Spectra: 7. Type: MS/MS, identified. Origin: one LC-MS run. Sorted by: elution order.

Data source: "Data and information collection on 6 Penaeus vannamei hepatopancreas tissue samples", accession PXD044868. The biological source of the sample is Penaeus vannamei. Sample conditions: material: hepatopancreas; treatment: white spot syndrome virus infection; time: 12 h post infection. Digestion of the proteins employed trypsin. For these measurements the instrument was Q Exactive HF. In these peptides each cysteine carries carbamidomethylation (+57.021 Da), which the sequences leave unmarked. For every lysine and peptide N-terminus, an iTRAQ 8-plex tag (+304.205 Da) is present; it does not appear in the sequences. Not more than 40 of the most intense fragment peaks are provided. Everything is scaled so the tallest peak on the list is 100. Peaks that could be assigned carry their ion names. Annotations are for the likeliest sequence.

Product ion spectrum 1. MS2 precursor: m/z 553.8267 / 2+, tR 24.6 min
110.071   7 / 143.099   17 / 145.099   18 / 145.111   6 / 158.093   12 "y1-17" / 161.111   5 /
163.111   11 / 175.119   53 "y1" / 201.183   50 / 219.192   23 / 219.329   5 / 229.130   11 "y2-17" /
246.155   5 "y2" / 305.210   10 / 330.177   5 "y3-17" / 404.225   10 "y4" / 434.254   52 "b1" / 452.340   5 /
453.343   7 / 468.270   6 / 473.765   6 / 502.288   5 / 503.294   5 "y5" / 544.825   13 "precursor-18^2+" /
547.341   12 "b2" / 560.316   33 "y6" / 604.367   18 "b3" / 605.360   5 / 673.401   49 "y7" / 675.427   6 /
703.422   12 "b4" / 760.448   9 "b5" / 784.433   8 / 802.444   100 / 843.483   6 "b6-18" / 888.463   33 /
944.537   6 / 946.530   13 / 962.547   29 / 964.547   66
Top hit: ELGVGTAR
Probability correct: 99%
Precursor neutral mass: 1105.639 Da

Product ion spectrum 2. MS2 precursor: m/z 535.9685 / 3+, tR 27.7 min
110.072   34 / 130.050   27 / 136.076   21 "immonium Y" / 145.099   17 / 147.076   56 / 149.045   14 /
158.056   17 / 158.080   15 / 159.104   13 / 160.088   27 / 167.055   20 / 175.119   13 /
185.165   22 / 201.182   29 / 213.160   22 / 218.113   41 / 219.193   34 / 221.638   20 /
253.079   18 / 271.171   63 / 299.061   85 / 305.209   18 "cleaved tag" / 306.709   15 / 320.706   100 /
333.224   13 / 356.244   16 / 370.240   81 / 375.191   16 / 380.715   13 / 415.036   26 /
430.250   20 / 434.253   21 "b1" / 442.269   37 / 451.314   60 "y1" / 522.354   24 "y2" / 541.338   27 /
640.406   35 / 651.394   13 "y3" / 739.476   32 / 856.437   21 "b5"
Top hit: EYTSAVEAK
Probability correct: 90%
Protein match: Prohibitin (C7M84_020338, A0A423SCJ4)
Precursor neutral mass: 1604.884 Da

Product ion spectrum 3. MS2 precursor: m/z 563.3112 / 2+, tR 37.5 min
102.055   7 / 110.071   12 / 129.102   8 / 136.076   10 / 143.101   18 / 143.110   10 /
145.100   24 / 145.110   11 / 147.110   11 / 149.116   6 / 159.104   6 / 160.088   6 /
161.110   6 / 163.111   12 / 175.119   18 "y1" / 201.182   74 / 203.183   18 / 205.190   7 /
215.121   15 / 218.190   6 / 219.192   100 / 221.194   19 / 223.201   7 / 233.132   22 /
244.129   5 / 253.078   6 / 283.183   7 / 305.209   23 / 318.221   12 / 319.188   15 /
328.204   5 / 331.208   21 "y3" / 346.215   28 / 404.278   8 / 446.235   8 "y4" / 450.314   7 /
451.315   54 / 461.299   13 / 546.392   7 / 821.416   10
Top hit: FLDDGVR
Probability correct: 90%
Protein match: glycerophosphocholine cholinephosphodiesterase (C7M84_000039, A0A423TXM4)
Precursor neutral mass: 1124.608 Da

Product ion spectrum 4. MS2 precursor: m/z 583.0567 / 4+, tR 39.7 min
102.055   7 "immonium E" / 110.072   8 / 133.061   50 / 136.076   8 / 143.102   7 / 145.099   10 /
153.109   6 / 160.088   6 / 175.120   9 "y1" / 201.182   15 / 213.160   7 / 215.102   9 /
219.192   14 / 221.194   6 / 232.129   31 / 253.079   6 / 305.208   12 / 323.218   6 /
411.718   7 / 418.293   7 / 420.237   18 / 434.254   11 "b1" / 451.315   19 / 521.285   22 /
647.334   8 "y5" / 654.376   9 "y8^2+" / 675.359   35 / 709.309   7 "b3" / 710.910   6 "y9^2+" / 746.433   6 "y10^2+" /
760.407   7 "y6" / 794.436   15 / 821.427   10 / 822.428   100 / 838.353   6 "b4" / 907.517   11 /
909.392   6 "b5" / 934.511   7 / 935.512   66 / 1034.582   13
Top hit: ECDEAIDKLNMNIR
Probability correct: 90%
Protein match: Talin-1 (C7M84_017128, A0A423SL60)
Precursor neutral mass: 2328.198 Da

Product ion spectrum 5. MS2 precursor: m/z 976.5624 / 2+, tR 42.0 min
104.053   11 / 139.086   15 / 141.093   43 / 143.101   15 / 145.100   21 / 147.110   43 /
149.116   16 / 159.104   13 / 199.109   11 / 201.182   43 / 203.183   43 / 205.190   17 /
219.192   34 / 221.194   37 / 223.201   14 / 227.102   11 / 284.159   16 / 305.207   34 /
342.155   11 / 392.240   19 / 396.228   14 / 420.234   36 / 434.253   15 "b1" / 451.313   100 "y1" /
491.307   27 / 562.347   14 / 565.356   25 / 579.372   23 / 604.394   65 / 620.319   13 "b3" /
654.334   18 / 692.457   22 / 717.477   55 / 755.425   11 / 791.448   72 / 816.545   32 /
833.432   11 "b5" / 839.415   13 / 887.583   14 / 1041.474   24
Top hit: EGEVNVVELEVK
Probability correct: 90%
Protein match: Nucleoplasmin isoform 1-like protein (C7M84_008446, A0A423T9I4)
Precursor neutral mass: 1951.110 Da

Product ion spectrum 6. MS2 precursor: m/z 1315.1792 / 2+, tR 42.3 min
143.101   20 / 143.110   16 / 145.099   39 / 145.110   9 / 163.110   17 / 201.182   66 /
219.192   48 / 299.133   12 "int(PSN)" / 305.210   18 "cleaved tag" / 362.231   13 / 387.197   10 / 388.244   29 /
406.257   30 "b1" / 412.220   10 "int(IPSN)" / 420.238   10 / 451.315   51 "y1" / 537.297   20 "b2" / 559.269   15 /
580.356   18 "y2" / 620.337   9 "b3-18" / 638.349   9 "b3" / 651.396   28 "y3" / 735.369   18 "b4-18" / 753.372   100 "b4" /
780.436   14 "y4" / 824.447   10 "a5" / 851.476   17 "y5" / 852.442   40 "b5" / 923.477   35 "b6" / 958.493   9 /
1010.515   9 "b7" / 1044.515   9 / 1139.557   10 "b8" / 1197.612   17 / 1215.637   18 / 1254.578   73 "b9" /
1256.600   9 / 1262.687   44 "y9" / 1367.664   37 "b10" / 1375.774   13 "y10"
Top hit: TMTDVASEDIPSNLAEAEK
Probability correct: 99%
Protein match: Spectrin beta chain (C7M84_024728, A0A423U089)
Precursor neutral mass: 2628.344 Da

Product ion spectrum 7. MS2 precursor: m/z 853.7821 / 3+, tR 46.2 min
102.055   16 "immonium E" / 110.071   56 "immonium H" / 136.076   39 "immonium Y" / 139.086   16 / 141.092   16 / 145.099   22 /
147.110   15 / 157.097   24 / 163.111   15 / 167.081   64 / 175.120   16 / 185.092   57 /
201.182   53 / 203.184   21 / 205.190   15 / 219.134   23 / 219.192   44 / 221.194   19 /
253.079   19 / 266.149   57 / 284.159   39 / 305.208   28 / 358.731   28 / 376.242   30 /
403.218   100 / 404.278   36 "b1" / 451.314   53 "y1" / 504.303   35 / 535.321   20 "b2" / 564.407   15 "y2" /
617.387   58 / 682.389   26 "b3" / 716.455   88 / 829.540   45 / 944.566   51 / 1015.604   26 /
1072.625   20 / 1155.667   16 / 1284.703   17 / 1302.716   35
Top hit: VMFPYTAEHEDELELK
Probability correct: 90%
Protein match: Putative SH3 domain-containing kinase-binding protein 1 isoform X2 (C7M84_023343, A0A423U473)
Precursor neutral mass: 2558.324 Da